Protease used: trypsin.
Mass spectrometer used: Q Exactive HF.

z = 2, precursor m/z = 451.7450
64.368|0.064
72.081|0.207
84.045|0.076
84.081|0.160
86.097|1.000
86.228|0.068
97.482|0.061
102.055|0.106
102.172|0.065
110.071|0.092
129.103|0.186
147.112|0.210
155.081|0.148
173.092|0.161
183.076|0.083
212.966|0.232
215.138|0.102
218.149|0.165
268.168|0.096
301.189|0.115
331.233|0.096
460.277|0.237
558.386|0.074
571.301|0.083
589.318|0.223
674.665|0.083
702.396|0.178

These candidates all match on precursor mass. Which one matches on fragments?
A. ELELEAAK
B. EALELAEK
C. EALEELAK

Option C: EALEELAK.

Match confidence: 99%
Fragment ions: 84.045 imm. E-H2O | 84.081 imm. K-NH3 | 86.097 imm. L/I | 102.055 a1 | 129.103 y1-H2O | 147.112 y1 | 173.092 a2 | 183.076 b2-H2O | 218.149 y2 | 331.233 y3 | 460.277 y4 | 571.301 y5-H2O | 589.318 y5 | 702.396 y6